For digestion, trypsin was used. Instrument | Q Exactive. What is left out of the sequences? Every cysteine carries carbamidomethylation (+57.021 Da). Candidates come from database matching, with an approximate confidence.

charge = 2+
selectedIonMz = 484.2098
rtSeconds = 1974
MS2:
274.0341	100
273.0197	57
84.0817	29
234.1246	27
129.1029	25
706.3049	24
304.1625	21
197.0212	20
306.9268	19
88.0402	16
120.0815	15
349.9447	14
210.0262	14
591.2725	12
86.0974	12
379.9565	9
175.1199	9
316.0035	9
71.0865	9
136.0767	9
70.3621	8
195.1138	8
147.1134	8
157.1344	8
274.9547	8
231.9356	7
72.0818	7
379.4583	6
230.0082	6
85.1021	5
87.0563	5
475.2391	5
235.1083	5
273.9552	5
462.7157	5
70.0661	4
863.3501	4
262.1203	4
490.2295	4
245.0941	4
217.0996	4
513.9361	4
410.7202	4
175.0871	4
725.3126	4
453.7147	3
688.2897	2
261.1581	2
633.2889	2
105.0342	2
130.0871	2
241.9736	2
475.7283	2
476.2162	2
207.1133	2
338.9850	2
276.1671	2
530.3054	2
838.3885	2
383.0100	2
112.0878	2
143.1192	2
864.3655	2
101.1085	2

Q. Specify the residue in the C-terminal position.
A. Residue: arginine (R).

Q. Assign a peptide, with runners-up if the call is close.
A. NFDTADER (prob. 99%)

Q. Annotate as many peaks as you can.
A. a1 = 87.0563, Imm-D = 88.0402, Imm-R-NH3 = 112.0878, Imm-F = 120.0815, y1 = 175.1199, a2 = 234.1246, b2-NH3 = 245.0941, b2 = 262.1203, y2 = 304.1625, y4 = 490.2295, y5 = 591.2725, y6-H2O = 688.2897, y6 = 706.3049